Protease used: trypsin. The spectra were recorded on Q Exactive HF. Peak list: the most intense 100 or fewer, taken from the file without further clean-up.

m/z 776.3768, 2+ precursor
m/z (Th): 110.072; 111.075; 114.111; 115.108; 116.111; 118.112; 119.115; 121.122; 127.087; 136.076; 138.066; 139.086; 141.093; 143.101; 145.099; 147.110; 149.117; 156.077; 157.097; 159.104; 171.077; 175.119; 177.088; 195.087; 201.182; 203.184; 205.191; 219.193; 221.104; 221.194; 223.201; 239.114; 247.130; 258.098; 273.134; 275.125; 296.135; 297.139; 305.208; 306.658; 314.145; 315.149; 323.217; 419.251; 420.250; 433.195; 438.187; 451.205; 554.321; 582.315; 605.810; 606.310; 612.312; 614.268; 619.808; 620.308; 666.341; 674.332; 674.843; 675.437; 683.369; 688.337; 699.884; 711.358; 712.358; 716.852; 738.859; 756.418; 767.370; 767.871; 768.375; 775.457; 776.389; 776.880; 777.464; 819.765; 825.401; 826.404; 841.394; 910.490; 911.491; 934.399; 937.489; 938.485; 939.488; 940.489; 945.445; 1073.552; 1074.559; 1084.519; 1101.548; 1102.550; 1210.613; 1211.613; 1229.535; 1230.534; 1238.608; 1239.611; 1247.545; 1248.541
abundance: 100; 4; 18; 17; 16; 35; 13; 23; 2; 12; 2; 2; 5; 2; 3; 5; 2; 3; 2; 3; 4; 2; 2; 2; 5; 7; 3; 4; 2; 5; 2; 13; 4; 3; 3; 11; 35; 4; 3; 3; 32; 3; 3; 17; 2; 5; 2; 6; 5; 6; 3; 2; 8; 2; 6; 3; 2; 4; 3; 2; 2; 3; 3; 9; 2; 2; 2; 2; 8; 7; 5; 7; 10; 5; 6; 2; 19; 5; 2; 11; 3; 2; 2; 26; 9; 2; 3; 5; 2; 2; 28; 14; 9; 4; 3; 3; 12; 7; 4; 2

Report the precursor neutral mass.
Using (m/z − 1.00728) × 2, the mass is 1550.739 Da.

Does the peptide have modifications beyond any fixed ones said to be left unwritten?
Yes, this peptide has an iTRAQ 8-plex tag on the N-terminus.

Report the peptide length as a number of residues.
It contains 11 residues.

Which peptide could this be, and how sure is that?
[+304.2054]-NYEGGIYHHTG
Confidence: near certain, 99%
Also possible: none close

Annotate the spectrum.
H immonium 110.072
H immonium 13C 111.075
reporter 114.111
reporter 115.108
reporter 116.111
reporter 118.112
reporter 119.115
reporter 121.122
Y immonium 136.076
y2+ 177.088
HT-H2O internal 221.104
HT internal 239.114
HH-CO internal 247.130
HH internal 275.125
y3-H2O+ 296.135
y3-H2O+ 13C 297.139
y3+ 314.145
y3+ 13C 315.149
b1+ 419.251
b1+ 13C 420.250
y4-H2O+ 433.195
YHH internal 438.187
y4+ 451.205
a2+ 554.321
b2+ 582.315
y5+ 614.268
b8++ 619.808
b8++ 13C 620.308
a3+ 683.369
b9++ 688.337
b3+ 711.358
b3+ 13C 712.358
b10++ 738.859
precursor-H2O++ 767.370
precursor-H2O++ 13C 767.871
precursor-H2O++ 13C2 768.375
b5+ 825.401
b5+ 13C 826.404
y8+ 841.394
a6+ 910.490
a6+ 13C 911.491
b6+ 938.485
b6+ 13C 939.488
b6+ 13C2 940.489
a7+ 1073.552
a7+ 13C 1074.559
b7-NH3+ 1084.519
b7+ 1101.548
b7+ 13C 1102.550
a8+ 1210.613
a8+ 13C 1211.613
b8+ 1238.608
b8+ 13C 1239.611